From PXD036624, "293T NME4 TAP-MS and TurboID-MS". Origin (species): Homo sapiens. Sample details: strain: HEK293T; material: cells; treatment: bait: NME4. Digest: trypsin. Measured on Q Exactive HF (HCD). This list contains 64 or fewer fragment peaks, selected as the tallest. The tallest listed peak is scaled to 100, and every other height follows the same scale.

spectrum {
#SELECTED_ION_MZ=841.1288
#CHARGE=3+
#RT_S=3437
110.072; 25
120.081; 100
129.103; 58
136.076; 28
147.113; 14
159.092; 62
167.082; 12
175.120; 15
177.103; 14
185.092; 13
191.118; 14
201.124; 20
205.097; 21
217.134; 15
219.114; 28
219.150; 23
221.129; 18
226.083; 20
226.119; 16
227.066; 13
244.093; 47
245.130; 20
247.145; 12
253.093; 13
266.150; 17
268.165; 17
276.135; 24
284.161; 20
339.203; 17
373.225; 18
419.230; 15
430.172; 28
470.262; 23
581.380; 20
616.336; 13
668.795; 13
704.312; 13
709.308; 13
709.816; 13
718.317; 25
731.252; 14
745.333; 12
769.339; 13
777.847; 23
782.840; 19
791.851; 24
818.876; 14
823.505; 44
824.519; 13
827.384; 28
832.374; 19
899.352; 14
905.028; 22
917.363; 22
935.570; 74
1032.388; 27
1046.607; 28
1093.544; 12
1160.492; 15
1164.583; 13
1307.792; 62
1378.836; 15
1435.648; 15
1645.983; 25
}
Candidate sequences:
1. QDWPSVYPVAAPFKPSAVPLPVR: 0.90
Modified residues: none
Calculated mass: 2520.3529 Da
Precursor error: +4.6 ppm
Intensity explained: 51%
Bonds covered: 9 of 22
Neutral mass: 2520.365 Da
Specificity: one end was not made by the enzyme
Labelled peaks: 120.081 (F immonium), 935.570 (y9), 1307.792 (y12), 159.092 (W immonium), 244.093 (b2), 823.505 (y16^2), 430.172 (b3), 1046.607 (y20^2), 136.076 (Y immonium), 1645.983 (y16), 905.028 (y17^2), 581.380 (y5), 226.083 (b2-18), 245.130 (int. PF), 284.161 (int. PSV), 373.225 (int. PFK), 266.150 (int. PSV-18), 339.203 (int. PVAA), 268.165 (int. PVA), 175.120 (y1), 217.134 (int. PF-28), 1378.836 (y13), 185.092 (int. PS), 227.066 (b2-17), 167.082 (int. PS-18)